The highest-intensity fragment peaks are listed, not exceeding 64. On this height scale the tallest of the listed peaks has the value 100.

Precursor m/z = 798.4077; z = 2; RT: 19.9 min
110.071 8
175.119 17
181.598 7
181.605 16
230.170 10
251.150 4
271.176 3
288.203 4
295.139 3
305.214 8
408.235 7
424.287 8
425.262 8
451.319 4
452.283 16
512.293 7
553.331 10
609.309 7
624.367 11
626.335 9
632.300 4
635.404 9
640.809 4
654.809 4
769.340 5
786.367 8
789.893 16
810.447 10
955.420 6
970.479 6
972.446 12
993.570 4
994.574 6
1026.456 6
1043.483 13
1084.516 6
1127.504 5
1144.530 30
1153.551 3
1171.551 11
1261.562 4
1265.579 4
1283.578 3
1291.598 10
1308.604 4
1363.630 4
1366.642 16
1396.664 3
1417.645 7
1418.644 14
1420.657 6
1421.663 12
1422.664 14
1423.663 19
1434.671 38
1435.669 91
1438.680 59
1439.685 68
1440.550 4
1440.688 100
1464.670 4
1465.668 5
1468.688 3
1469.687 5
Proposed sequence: [TMTpro]-FTAWC[Carbamidomethyl]NSHLR
Match confidence: 99%
Also possible: nothing close
Molecular formula: C65[13C]7H107N19[15N]2O18S
Precursor error: +0.6 ppm
Bond coverage: 9 of 9
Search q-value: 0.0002
Precursor neutral mass: 1594.801 Da
Specificity: one end was not made by the enzyme
Annotated peaks:
110.071 8 immonium H
175.119 17 y1
181.598 7 unassigned
181.605 16 unassigned
230.170 10 unassigned
251.150 4 unassigned
271.176 3 y2-NH3
288.203 4 y2
295.139 3 unassigned
305.214 8 whole tag
408.235 7 y3-NH3
424.287 8 a1
425.262 8 y3
451.319 4 unassigned
452.283 16 b1
512.293 7 y4
553.331 10 b2
609.309 7 y5-NH3
624.367 11 b3
626.335 9 y5
632.300 4 unassigned
635.404 9 unassigned
640.809 4 unassigned
654.809 4 b8(2+)
769.340 5 y6-NH3
786.367 8 y6
789.893 16 p-NH3(2+)
810.447 10 b4
955.420 6 y7-NH3
970.479 6 b5
972.446 12 y7
993.570 4 unassigned
994.574 6 unassigned
1026.456 6 y8-NH3
1043.483 13 y8
1084.516 6 b6
1127.504 5 y9-NH3
1144.530 30 y9
1153.551 3 b7-H2O
1171.551 11 b7
1261.562 4 unassigned
1265.579 4 unassigned
1283.578 3 unassigned
1291.598 10 unassigned
1308.604 4 b8
1363.630 4 unassigned
1366.642 16 unassigned
1396.664 3 unassigned
1417.645 7 unassigned
1418.644 14 unassigned
1420.657 6 unassigned
1421.663 12 unassigned
1422.664 14 unassigned
1423.663 19 unassigned
1434.671 38 unassigned
1435.669 91 unassigned
1438.680 59 unassigned
1439.685 68 unassigned
1440.550 4 unassigned
1440.688 100 unassigned
1464.670 4 unassigned
1465.668 5 unassigned
1468.688 3 unassigned
1469.687 5 unassigned

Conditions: This one is from Mus musculus. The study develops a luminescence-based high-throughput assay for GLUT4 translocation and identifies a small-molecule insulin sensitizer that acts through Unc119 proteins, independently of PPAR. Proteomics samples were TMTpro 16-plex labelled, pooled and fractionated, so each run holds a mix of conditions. Sample conditions: multiplex: pooled TMTpro-16plex channels of mixed experimental conditions. Proteins were proteolysed with trypsin. Instrument and fragmentation method: Orbitrap Eclipse, HCD.